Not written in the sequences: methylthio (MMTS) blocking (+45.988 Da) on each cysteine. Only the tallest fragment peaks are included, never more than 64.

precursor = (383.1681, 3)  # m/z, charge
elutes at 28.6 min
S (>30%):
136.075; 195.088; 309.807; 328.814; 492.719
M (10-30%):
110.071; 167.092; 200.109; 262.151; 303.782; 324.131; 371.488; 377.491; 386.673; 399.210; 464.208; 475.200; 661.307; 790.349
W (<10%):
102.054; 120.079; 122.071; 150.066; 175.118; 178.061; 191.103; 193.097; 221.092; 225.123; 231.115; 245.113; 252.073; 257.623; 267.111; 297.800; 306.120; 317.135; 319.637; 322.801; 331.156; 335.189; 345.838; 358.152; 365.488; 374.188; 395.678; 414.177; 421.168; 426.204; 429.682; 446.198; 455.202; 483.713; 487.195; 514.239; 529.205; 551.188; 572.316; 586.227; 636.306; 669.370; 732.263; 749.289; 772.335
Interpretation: YGHEFDHSR
Assignment confidence: 99%
Modified residues: none; Monoisotopic mass: 1146.4843 Da; Matched intensity: 84%; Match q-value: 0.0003; Protein: Thyroglobulin type-1 domain-containing protein (HPBE_LOCUS13706, A0A3P7ZBR9); Protein positions: 147-155; Observed mass: 1146.482 Da
Identified fragments: 136.075 [imm. Y] | 309.807 [y7³⁺] | 492.719 [y8²⁺] | 328.814 [y8³⁺] | 195.088 [internal-GH] | 790.349 [y6] | 377.491 [p-NH3³⁺] | 464.208 [y7²⁺] | 110.071 [imm. H] | 399.210 [y3] | 262.151 [y2] | 661.307 [y5] | 386.673 [y6-H2O²⁺] | 200.109 [y3²⁺] | 167.092 [internal-GH-CO] | 324.131 [internal-GHE] | 514.239 [y4] | 395.678 [y6²⁺] | 483.713 [y8-H2O²⁺] | 175.118 [y1] | 267.111 [internal-HE] | 120.079 [imm. F] | 193.097 [a2] | 529.205 [internal-HEFD] | 358.152 [b3] | 772.335 [y6-H2O] | 331.156 [y5²⁺] | 221.092 [b2] | 455.202 [y7-H2O²⁺] | 257.623 [y4²⁺] | 487.195 [b4] | 749.289 [b6] | 306.120 [internal-GHE-H2O] | 191.103 [y3-H2O²⁺] | 414.177 [internal-HEF] | 102.054 [imm. E]

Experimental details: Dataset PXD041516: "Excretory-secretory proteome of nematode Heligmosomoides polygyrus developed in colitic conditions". Sampled organism(s): Heligmosomoides polygyrus bakeri. The peptides come from proteins digested with trypsin. Acquisition was done on LTQ Orbitrap Elite.